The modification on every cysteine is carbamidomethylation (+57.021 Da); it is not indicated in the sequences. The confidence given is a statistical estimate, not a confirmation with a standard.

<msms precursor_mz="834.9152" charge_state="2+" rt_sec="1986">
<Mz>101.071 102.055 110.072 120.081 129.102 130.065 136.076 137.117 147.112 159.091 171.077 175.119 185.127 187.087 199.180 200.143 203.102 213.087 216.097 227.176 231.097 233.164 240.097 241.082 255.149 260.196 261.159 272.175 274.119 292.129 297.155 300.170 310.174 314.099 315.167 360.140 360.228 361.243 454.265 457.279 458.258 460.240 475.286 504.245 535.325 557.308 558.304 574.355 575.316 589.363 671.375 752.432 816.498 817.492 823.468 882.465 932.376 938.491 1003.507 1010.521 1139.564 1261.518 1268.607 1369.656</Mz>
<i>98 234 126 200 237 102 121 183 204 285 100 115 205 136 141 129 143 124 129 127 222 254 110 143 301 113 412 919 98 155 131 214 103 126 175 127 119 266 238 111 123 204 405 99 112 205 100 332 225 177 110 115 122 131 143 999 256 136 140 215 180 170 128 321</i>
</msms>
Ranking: {"WITEEQPNSATNLR(+10)": "confident, 99%"}
Modifications: a heavy SILAC label on R14 | Formula: C65[13C]6H111N17[15N]4O25 | Monoisotopic mass: 1667.8143 Da | Mass error: +0.9 ppm | Explained intensity: 32% | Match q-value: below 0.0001 | Species: Homo sapiens | Precursor neutral mass: 1667.816 Da | Order not fixed by the main ion series: W1-I2, P7-N8, S9-L13
Marked peaks:
101.071: imm Q
102.055: imm E
159.091: imm W
185.127: y1
272.175: a2
300.170: b2
360.140: internal TEE
671.375: y6
882.465: y8
1010.521: y9
1139.564: y10
1268.607: y11
1369.656: y12

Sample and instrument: The material is from Homo sapiens. Sample conditions: strain: HEK293T; material: nuclear extract pull-down; extract: mononucleosome pull-down, in-gel digest; bait: H2AK119ub1 mononucleosome and unmodified H2A mononucleosome mixed. The protease here was trypsin. Fragmentation by HCD; spectra measured on Q Exactive.